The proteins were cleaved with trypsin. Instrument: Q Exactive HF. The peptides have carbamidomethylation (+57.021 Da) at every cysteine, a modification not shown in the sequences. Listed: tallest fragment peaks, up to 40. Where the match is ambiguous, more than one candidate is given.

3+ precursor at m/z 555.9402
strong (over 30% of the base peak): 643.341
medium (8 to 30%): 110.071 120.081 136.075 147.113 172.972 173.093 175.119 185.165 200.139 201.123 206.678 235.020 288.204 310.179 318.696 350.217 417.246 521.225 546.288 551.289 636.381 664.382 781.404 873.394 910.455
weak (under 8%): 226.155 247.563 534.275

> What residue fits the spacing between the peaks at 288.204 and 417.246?
The residue mass of glutamate (E) is 129.043, which matches the gap of 129.042.

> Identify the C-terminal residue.
R, that is, arginine.

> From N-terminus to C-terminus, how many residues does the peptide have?
The peptide has 14 residues.

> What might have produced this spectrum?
{"LVHSNLEDDPEEIR": "99%"}

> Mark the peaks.
imm H: 110.071
y1: 175.119
a2: 185.165
y2: 288.204
b3: 350.217
y3: 417.246
y4: 546.288
b5: 551.289
a6: 636.381
y5: 643.341
b6: 664.382
y7: 873.394

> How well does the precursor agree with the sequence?
The theoretical value, m/z 555.9408, yields a relative error of -1.1 ppm.